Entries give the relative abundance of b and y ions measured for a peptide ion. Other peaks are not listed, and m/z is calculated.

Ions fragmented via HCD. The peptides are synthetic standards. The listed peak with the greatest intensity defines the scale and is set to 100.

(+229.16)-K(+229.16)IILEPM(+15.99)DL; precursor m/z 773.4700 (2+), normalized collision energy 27
247.129 = 2.0% <y2+>
394.164 = 6.0% <y3+>
463.844 = 14.0% <b4++>
491.217 = 100.0% <y4+>
528.365 = 67.0% <b5++>
576.891 = 15.0% <b6++>
587.428 = 7.0% <b1+>
620.260 = 4.0% <y5+>
650.409 = 24.0% <b7++>
700.512 = 6.0% <b2+>
707.923 = 70.0% <b8++>
733.344 = 2.0% <y6+>
813.596 = 11.0% <b3+>
926.680 = 13.0% <b4+>
1055.723 = 52.0% <b5+>

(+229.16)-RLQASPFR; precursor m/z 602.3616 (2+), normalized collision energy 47
175.119 = 100.0% <y1+>
322.187 = 3.0% <y2+>
349.729 = 6.0% <b4++>
386.271 = 20.0% <b1+>
393.245 = 19.0% <b5++>
419.240 = 11.0% <y3+>
441.772 = 7.0% <b6++>
499.355 = 14.0% <b2+>
506.272 = 7.0% <y4+>
515.306 = 7.0% <b7++>
577.309 = 9.0% <y5+>
627.414 = 7.0% <b3+>
698.451 = 6.0% <b4+>
705.368 = 10.0% <y6+>
785.483 = 8.0% <b5+>
818.452 = 18.0% <y7+>

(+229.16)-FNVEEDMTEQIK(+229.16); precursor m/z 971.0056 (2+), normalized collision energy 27
376.276 = 100.0% <y1+>
377.239 = 35.0% <b1+>
489.360 = 22.0% <y2+>
491.282 = 29.0% <b2+>
590.350 = 30.0% <b3+>
617.418 = 33.0% <y3+>
719.393 = 26.0% <b4+>
746.461 = 11.0% <y4+>
847.509 = 12.0% <y5+>
848.435 = 22.0% <b5+>
963.462 = 71.0% <b6+>
978.549 = 53.0% <y6+>
1093.576 = 14.0% <y7+>
1094.503 = 11.0% <b7+>
1195.550 = 8.0% <b8+>
1222.619 = 16.0% <y8+>
1324.593 = 11.0% <b9+>
1351.661 = 15.0% <y9+>
1450.730 = 6.0% <y10+>
1452.651 = 9.0% <b10+>
1564.773 = 12.0% <y11+>
1565.735 = 17.0% <b11+>

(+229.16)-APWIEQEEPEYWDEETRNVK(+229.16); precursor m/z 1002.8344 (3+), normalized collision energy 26
301.207 = 100.0% <b1+>
552.814 = 75.0% <y7++>
897.947 = 50.0% <y12++>
1212.610 = 25.0% <b8+>
1353.648 = 50.0% <y19++>

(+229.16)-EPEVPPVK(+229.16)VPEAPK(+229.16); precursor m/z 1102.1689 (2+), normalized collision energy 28
359.213 = 42.0% <b1+>
376.276 = 12.0% <y1+>
473.328 = 34.0% <y2+>
544.366 = 18.0% <y3+>
585.308 = 31.0% <b3+>
667.908 = 7.0% <b8++>
684.377 = 100.0% <b4+>
717.442 = 14.0% <b9++>
760.484 = 89.0% <y10++>
770.461 = 46.0% <y5+>
810.018 = 11.0% <y11++>
830.490 = 14.0% <b11++>
866.008 = 16.0% <b12++>
869.529 = 8.0% <y6+>
923.066 = 85.0% <y13++>
977.551 = 7.0% <b7+>
1334.808 = 5.0% <b8+>
1433.877 = 12.0% <b9+>
1519.961 = 33.0% <y10+>

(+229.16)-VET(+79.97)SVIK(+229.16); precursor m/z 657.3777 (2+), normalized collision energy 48
329.239 = 69.0% <b1+>
376.276 = 100.0% <y1+>
458.281 = 40.0% <b2+>
489.360 = 46.0% <y2+>
588.428 = 11.0% <y3+>
675.460 = 15.0% <y4+>

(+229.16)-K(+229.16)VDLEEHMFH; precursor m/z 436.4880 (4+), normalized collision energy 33
156.077 = 62.0% <y1+>
286.126 = 17.0% <y4++>
294.218 = 6.0% <b1++>
303.145 = 14.0% <y2+>
343.752 = 6.0% <b2++>
350.647 = 3.0% <y5++>
401.265 = 100.0% <b3++>
434.186 = 15.0% <y3+>
437.255 = 18.0% <b7+++>
457.807 = 25.0% <b4++>
471.711 = 2.0% <y7++>
480.936 = 1.0% <b8+++>
522.329 = 44.0% <b5++>
571.245 = 5.0% <y4+>
586.850 = 39.0% <b6++>
655.379 = 6.0% <b7++>
700.287 = 2.0% <y5+>

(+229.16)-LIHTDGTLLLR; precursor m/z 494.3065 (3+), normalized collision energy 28
175.119 = 14.0% <y1+>
288.203 = 4.0% <y2+>
297.202 = 69.0% <b3++>
343.254 = 11.0% <b1+>
347.726 = 60.0% <b4++>
401.287 = 8.0% <y3+>
405.240 = 100.0% <b5++>
433.750 = 7.0% <b6++>
444.761 = 19.0% <y8++>
456.338 = 70.0% <b2+>
484.274 = 8.0% <b7++>
513.291 = 4.0% <y9++>
514.371 = 10.0% <y4+>
540.816 = 8.0% <b8++>
593.397 = 28.0% <b3+>
597.358 = 8.0% <b9++>
615.419 = 11.0% <y5+>
653.900 = 3.0% <b10++>
672.440 = 99.0% <y6+>
787.467 = 51.0% <y7+>
888.515 = 29.0% <y8+>

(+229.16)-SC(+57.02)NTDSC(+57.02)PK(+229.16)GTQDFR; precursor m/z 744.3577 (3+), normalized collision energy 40
175.119 = 31.0% <y1+>
317.202 = 7.0% <b1+>
322.187 = 100.0% <y2+>
477.233 = 6.0% <b2+>
589.330 = 4.0% <y8++>
591.276 = 7.0% <b3+>
666.321 = 4.0% <y5+>
692.323 = 4.0% <b4+>
712.861 = 17.0% <y10++>
723.342 = 7.0% <y6+>
754.866 = 3.0% <b9++>
807.350 = 26.0% <b5+>
820.899 = 2.0% <y12++>
894.382 = 7.0% <b6+>
955.443 = 13.0% <b13++>
1028.977 = 5.0% <b14++>
1054.413 = 9.0% <b7+>
1151.466 = 3.0% <b8+>
1177.653 = 3.0% <y8+>

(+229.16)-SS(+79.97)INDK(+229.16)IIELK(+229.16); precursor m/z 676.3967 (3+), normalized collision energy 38
317.202 = 31.0% <b1+>
376.276 = 45.0% <y1+>
484.201 = 9.0% <b2+>
489.360 = 37.0% <y2+>
592.310 = 11.0% <b6++>
601.418 = 100.0% <y6++>
618.402 = 36.0% <y3+>
648.852 = 15.0% <b7++>
658.931 = 10.0% <y7++>
705.394 = 7.0% <b8++>
715.953 = 11.0% <y8++>
731.486 = 29.0% <y4+>
769.915 = 3.0% <b9++>
772.495 = 12.0% <y9++>
826.355 = 9.0% <b5+>
844.570 = 10.0% <y5+>

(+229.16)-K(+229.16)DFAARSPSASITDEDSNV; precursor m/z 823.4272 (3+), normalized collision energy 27
118.086 = 5.4% <y1+>
232.129 = 48.6% <y2+>
319.161 = 18.9% <y3+>
351.731 = 75.7% <b2++>
425.265 = 5.4% <b3++>
434.188 = 8.1% <y4+>
460.784 = 8.1% <b4++>
563.231 = 2.7% <y5+>
574.353 = 16.2% <b6++>
587.428 = 5.4% <b1+>
617.869 = 13.5% <b7++>
702.455 = 13.5% <b2+>
709.911 = 13.5% <b9++>
745.430 = 32.4% <b10++>
788.946 = 51.3% <b11++>
845.488 = 78.4% <b12++>
896.012 = 54.0% <b13++>
953.525 = 73.0% <b14++>
1018.047 = 45.9% <b15++>
1075.560 = 100.0% <b16++>
1119.076 = 70.3% <b17++>
1176.098 = 40.5% <b18++>
1766.819 = 2.7% <y17+>

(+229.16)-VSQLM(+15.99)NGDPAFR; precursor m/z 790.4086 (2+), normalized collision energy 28
175.119 = 5.0% <y1+>
329.239 = 8.0% <b1+>
416.271 = 2.0% <b2+>
490.277 = 100.0% <y4+>
544.329 = 3.0% <b3+>
657.413 = 4.0% <b4+>
776.369 = 2.0% <y7+>
804.449 = 2.0% <b5+>
1090.540 = 25.0% <b8+>
1187.593 = 3.0% <b9+>
1251.579 = 2.0% <y11+>

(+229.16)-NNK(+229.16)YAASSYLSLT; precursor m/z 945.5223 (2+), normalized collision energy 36
120.066 = 1.0% <y1+>
233.150 = 4.0% <y2+>
344.213 = 5.0% <b1+>
458.256 = 3.0% <b2+>
560.829 = 29.0% <b6++>
604.345 = 47.0% <b7++>
647.861 = 100.0% <b8++>
729.393 = 64.0% <b9++>
785.935 = 32.0% <b10++>
829.451 = 20.0% <b11++>
978.577 = 4.0% <b4+>
1049.614 = 5.0% <b5+>
1120.651 = 4.0% <b6+>
1207.684 = 3.0% <b7+>
1294.716 = 3.0% <b8+>
1457.779 = 2.0% <b9+>

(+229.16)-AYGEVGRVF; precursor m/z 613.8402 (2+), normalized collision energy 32
166.086 = 24.0% <y1+>
265.155 = 15.0% <y2+>
301.207 = 37.0% <b1+>
464.271 = 21.0% <b2+>
478.277 = 6.0% <y4+>
481.766 = 100.0% <b7++>
521.292 = 10.0% <b3+>
531.301 = 21.0% <b8++>
577.346 = 42.0% <y5+>
650.335 = 89.0% <b4+>
706.388 = 5.0% <y6+>
749.403 = 37.0% <b5+>
763.410 = 26.0% <y7+>
806.425 = 20.0% <b6+>
926.473 = 40.0% <y8+>